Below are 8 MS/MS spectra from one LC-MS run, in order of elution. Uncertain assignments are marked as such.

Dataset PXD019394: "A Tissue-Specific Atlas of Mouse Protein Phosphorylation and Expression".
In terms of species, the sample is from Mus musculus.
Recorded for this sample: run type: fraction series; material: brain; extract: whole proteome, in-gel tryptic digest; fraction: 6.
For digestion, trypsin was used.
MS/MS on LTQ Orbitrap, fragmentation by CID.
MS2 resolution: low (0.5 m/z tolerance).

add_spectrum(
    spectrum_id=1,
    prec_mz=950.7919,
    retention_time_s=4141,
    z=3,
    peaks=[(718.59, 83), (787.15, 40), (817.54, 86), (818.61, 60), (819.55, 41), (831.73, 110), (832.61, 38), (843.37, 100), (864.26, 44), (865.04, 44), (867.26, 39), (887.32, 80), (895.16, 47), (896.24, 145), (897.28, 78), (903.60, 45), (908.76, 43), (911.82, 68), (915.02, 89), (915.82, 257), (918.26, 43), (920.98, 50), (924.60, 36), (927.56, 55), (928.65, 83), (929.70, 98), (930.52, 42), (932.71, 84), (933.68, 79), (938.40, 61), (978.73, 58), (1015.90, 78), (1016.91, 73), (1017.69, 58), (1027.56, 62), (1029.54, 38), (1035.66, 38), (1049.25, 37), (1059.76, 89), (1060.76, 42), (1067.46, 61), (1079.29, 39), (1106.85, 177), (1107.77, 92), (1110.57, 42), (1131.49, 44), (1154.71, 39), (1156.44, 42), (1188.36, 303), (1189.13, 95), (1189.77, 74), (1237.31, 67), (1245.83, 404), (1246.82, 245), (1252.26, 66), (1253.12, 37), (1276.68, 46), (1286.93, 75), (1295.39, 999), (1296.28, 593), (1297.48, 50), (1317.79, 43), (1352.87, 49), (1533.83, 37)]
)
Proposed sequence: FIVDYC[+57.0215]ETHPEAAQ[+0.9840]EIEVELELSK (0.75) or FIVDYC[+57.0215]ETHPEAAQEIEVELELSK isolated at M+1 (0.15)
The 1 Da shift has two readings: isotope or deamidation.
Taxon: Mus musculus
Observed mass: 2849.354 Da
Labelled peaks under the best match:
| m/z | ion |
|---|---|
| 718.59 | y6 |
| 817.54 | y7 |
| 843.37 | y15^2 |
| 927.56 | b7 |
| 928.65 | y8-H2O |
| 929.70 | y8-NH3 |
| 930.52 | y8-NH3+i |
| 1059.76 | y9 |
| 1060.76 | y9+i |
| 1188.36 | b20^2 |
| 1245.83 | y21^2 |
| 1295.39 | y22^2 |
| 1317.79 | y11 |
| 1533.83 | b13 |

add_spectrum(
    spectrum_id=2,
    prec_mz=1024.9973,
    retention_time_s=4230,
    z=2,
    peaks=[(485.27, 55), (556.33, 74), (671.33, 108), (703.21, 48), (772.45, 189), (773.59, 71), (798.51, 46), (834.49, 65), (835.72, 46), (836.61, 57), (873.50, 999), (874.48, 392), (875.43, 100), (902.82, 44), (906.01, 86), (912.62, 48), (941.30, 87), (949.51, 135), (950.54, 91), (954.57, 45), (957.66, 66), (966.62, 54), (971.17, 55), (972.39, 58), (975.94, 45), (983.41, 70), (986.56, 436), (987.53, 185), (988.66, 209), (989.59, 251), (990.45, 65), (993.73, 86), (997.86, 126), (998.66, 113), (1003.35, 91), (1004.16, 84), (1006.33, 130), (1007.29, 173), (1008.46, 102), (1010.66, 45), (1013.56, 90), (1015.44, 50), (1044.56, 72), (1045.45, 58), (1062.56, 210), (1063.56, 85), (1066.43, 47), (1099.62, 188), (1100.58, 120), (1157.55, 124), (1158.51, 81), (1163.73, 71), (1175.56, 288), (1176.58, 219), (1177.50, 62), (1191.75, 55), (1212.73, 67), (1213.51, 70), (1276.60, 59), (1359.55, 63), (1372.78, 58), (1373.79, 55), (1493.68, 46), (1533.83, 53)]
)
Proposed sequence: ILDSSC[+57.0215]C[+57.0215]LLITTDAFYR isolated at M+1 (0.99)
Formula: C89H142N22O29S2
Share of listed intensity explained: 59%
Bonds covered: 9 of 16
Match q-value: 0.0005
Observed mass: 2047.980 Da (M+1 peak)
Labelled peaks:
| m/z | ion |
|---|---|
| 485.27 | y3 |
| 556.33 | y4 |
| 671.33 | y5 |
| 772.45 | y6 |
| 773.59 | y6+i |
| 873.50 | y7 |
| 874.48 | y7+i |
| 949.51 | b8 |
| 950.54 | b8+i |
| 986.56 | y8 |
| 987.53 | y8+i |
| 1044.56 | b9-H2O |
| 1045.45 | b9-H2O+i |
| 1062.56 | b9 |
| 1063.56 | b9+i |
| 1099.62 | y9 |
| 1100.58 | y9+i |
| 1157.55 | b10-H2O |
| 1158.51 | b10-H2O+i |
| 1175.56 | b10 |
| 1176.58 | b10+i |
| 1212.73 | y10 |
| 1276.60 | b11 |
| 1372.78 | y11 |
| 1373.79 | y11+i |

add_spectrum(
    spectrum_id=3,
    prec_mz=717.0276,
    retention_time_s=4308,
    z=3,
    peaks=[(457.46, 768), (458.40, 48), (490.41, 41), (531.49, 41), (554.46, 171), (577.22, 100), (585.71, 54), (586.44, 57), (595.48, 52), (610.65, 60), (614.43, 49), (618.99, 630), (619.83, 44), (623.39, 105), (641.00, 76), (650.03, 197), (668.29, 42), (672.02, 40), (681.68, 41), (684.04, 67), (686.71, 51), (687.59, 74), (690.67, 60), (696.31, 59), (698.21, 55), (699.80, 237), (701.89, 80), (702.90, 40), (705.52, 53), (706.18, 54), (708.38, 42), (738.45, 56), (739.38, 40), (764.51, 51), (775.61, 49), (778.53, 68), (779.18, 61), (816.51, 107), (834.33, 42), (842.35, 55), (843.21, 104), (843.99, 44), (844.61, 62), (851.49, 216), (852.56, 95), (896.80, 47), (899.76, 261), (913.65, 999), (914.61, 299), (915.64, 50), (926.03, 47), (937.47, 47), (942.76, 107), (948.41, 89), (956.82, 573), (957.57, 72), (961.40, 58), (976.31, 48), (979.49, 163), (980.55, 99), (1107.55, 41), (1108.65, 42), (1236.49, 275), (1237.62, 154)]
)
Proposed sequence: LWYC[+57.0215]DLQQEPN[+0.9840]GITGILK (0.95)
Formula: C97H149N23O30S
Error: +2.2 ppm
Share of listed intensity explained: 55%
Bonds covered: 8 of 17
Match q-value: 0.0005
Taxon: Mus musculus
Observed mass: 2148.061 Da
Labelled peaks:
| m/z | ion |
|---|---|
| 457.46 | y9^2 |
| 531.49 | y5 |
| 554.46 | b8^2 |
| 618.99 | b9^2 |
| 623.39 | b4 |
| 650.03 | y12^2 |
| 738.45 | b5 |
| 816.51 | y8 |
| 851.49 | b6 |
| 852.56 | b6+i |
| 913.65 | y9 |
| 914.61 | y9+i |
| 979.49 | b7 |
| 980.55 | b7+i |
| 1107.55 | b8 |
| 1236.49 | b9 |
| 1237.62 | b9+i |

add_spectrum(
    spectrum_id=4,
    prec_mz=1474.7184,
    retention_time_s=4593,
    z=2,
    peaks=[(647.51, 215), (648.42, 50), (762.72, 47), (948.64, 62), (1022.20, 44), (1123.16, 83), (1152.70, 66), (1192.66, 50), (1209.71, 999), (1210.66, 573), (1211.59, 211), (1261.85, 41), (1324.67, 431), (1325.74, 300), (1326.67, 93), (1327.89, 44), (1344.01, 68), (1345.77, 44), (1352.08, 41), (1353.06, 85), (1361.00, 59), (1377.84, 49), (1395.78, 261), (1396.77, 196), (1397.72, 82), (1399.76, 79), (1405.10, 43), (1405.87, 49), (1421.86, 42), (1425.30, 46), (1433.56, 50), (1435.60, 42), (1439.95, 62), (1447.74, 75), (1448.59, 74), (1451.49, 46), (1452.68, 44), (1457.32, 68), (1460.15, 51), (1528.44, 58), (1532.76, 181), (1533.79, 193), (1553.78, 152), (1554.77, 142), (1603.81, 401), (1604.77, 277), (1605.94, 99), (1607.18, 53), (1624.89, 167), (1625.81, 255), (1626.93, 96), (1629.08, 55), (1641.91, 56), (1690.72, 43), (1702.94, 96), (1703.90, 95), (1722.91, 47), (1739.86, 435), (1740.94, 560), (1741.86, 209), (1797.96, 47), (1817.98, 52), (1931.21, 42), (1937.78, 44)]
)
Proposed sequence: VEQAEFSDLNLVAHAN[+0.9840]GGFSVDMEVLR (0.99)
Formula: C128H198N34O44S
Error: +6.8 ppm
Share of listed intensity explained: 72%
Bonds covered: 12 of 26
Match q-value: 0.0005
Taxon: Mus musculus
Observed mass: 2947.422 Da
Labelled peaks:
| m/z | ion |
|---|---|
| 647.51 | y5 |
| 648.42 | y5+i |
| 948.64 | y8 |
| 1022.20 | y19^2 |
| 1123.16 | y21^2 |
| 1152.70 | y10 |
| 1192.66 | y11-NH3 |
| 1209.71 | y11 |
| 1210.66 | y11+i |
| 1324.67 | y12 |
| 1325.74 | y12+i |
| 1345.77 | b12 |
| 1377.84 | y13-H2O |
| 1395.78 | y13 |
| 1396.77 | y13+i |
| 1399.76 | b13-NH3 |
| 1425.30 | y26^2 |
| 1532.76 | y14 |
| 1533.79 | y14+i |
| 1553.78 | b14 |
| 1554.77 | b14+i |
| 1603.81 | y15 |
| 1604.77 | y15+i |
| 1624.89 | b15 |
| 1702.94 | y16 |
| 1703.90 | y16+i |
| 1722.91 | b16-NH3 |
| 1739.86 | b16 |
| 1740.94 | b16+i |
| 1797.96 | y17-H2O |

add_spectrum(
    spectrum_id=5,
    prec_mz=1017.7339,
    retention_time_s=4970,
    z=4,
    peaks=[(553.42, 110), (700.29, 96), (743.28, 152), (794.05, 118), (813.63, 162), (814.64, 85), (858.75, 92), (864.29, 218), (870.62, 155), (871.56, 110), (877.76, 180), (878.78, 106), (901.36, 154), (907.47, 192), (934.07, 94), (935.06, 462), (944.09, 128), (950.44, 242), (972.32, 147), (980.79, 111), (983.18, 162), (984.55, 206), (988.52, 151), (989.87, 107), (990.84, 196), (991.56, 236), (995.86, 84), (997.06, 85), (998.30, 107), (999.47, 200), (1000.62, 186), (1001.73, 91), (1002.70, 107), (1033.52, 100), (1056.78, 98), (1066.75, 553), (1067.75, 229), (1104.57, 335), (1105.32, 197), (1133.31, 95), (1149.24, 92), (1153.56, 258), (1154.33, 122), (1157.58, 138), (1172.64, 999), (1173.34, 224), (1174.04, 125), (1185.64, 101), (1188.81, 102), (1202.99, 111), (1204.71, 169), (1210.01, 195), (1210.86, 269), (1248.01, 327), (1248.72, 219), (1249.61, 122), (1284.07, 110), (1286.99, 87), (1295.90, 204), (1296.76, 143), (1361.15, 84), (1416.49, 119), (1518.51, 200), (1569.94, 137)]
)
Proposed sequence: DPINLGFLYWEEPDDTGHDVGPDSPLMGSVISDVDHK isolated at M+1 (0.90)
Formula: C180H264N44O62S
Share of listed intensity explained: 35%
Bonds covered: 11 of 36
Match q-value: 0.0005
Taxon: Mus musculus
Observed mass: 4066.906 Da (M+1 peak)
Labelled peaks:
| m/z | ion |
|---|---|
| 553.42 | b5 |
| 700.29 | y6 |
| 864.29 | y25^3 |
| 870.62 | b8 |
| 871.56 | b8+i |
| 950.44 | y27^3 |
| 984.55 | y19^2 |
| 999.47 | y9 |
| 1033.52 | b9 |
| 1066.75 | y29^3 |
| 1104.57 | y30^3 |
| 1157.58 | b20^2 |
| 1172.64 | y32^3 |
| 1248.01 | y34^3 |
| 1295.90 | y25^2 |

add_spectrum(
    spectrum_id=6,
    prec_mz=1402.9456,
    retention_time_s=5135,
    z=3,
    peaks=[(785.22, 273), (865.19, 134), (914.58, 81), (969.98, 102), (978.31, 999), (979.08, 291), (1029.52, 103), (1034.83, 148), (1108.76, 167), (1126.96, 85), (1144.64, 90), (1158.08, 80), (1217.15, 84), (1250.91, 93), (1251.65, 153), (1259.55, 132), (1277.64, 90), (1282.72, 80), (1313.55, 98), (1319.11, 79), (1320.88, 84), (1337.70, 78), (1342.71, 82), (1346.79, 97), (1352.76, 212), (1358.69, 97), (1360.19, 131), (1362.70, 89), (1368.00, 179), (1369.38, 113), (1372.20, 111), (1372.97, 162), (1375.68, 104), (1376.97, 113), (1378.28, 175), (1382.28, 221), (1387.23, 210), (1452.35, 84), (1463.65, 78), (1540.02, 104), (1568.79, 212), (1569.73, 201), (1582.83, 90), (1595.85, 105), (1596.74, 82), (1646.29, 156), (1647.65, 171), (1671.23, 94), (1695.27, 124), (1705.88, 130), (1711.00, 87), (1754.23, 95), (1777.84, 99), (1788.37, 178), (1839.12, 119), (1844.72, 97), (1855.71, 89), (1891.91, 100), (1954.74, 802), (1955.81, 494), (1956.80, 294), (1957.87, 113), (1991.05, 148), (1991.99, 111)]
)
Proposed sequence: HC[+57.0215]GYLALVTSLSC[+57.0215]GADWVFIPEC[+57.0215]PPDDDWEEHLC[+57.0215]R isolated at M+2 (0.99)
Formula: C184H266N48O58S4
Share of listed intensity explained: 41%
Bonds covered: 14 of 34
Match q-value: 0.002
Taxon: Mus musculus
Observed mass: 4205.815 Da (M+2 peak)
Labelled peaks:
| m/z | ion |
|---|---|
| 914.58 | b8 |
| 978.31 | y15^2 |
| 1029.52 | y7 |
| 1144.64 | y8 |
| 1250.91 | y19^2 |
| 1259.55 | y9 |
| 1319.11 | b23^2 |
| 1358.69 | b24-H2O^2 |
| 1368.00 | b24^2 |
| 1372.20 | y22^2 |
| 1452.35 | y23^2 |
| 1568.79 | y12 |
| 1569.73 | y12+i |
| 1595.85 | y26^2 |
| 1646.29 | y27^2 |
| 1705.88 | b16 |
| 1844.72 | y31^2 |
| 1891.91 | b17 |
| 1954.74 | y33^2 or y15 |
| 1991.05 | b18 |
| 1991.99 | b18+i |

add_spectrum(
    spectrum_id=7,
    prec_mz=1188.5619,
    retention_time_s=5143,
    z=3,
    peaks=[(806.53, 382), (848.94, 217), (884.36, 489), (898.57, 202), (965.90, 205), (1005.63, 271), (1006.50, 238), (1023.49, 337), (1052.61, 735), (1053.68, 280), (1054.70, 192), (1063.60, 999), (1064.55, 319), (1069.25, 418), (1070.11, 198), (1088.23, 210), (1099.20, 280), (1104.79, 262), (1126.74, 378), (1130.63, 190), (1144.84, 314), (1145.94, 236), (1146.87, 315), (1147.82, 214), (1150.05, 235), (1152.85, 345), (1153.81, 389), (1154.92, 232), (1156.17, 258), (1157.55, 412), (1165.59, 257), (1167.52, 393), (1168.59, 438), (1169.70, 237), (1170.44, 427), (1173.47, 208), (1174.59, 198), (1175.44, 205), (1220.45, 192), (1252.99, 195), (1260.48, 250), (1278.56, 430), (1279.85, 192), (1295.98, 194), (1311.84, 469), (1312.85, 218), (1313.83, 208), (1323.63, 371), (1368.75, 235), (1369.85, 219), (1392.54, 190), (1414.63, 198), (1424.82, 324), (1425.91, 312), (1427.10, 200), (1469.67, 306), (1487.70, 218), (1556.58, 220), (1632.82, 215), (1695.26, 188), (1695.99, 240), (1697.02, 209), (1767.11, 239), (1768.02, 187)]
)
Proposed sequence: C[+57.0215]GILPISQESLILGDVAYYDYQGSLDEEEER isolated at M+2 (0.90)
Formula: C155H237N37O57S
Share of listed intensity explained: 35%
Bonds covered: 10 of 30
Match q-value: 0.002
Taxon: Mus musculus
Observed mass: 3562.664 Da (M+2 peak)
Labelled peaks:
| m/z | ion |
|---|---|
| 806.53 | y6 |
| 848.94 | b16^2 |
| 884.36 | b17^2 |
| 898.57 | y14^2 |
| 965.90 | b18^2 |
| 1063.60 | y9 |
| 1064.55 | y9+i |
| 1104.79 | b20^2 |
| 1278.56 | b23^2 |
| 1311.84 | b12 |
| 1312.85 | b12+i |
| 1424.82 | b13 |
| 1425.91 | b13+i |
| 1469.67 | y12 |
| 1556.58 | b28-H2O^2 |
| 1632.82 | y13 |
| 1695.99 | b16 |
| 1697.02 | b16+i |
| 1767.11 | b17 |
| 1768.02 | b17+i |

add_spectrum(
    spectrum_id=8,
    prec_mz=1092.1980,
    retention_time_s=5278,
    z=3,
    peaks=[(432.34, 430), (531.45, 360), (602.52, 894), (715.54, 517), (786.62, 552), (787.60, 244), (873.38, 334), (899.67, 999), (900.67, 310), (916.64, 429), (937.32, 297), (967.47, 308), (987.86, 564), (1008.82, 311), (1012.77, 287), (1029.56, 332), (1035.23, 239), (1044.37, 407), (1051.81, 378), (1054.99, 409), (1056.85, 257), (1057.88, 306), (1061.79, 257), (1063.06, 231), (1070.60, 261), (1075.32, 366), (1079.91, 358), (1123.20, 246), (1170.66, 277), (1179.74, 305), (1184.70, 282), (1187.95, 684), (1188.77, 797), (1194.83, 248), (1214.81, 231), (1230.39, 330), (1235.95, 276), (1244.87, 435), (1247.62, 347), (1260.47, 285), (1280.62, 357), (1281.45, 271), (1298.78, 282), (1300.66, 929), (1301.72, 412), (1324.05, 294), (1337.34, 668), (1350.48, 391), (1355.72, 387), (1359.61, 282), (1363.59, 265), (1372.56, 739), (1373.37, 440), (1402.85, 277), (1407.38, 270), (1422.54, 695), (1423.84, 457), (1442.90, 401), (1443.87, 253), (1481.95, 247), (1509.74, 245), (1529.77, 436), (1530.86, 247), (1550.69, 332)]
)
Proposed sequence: DQALAEQC[+57.0215]LSALTQ[+0.9840]C[+57.0215]AASGDGNILALAVDAAR (0.50) or DQALAEQC[+57.0215]LSALTQC[+57.0215]AASGDGN[+0.9840]ILALAVDAAR (0.15)
The fragments leave the site open.
Observed mass: 3273.572 Da
Labelled peaks under the best match:
| m/z | ion |
|---|---|
| 432.34 | y4 |
| 531.45 | y5 |
| 602.52 | y6 |
| 715.54 | y7 |
| 786.62 | y8 |
| 787.60 | y8+i |
| 873.38 | y18^2 |
| 899.67 | y9 |
| 900.67 | y9+i |
| 916.64 | b8 |
| 1012.77 | y10 |
| 1029.56 | b9 |
| 1075.32 | b21^2 |
| 1123.20 | b22-H2O^2 |
| 1170.66 | b11-NH3 |
| 1188.77 | b23^2 |
| 1260.47 | y25^2 |
| 1280.62 | b25^2 |
| 1298.78 | y13 |
| 1300.66 | b12 |
| 1301.72 | b12+i |
| 1324.05 | y26^2 |
| 1337.34 | b26^2 |
| 1355.72 | y14 |
| 1422.54 | b28^2 |
| 1442.90 | y15 |
| 1443.87 | y15+i |
| 1550.69 | b31^2 |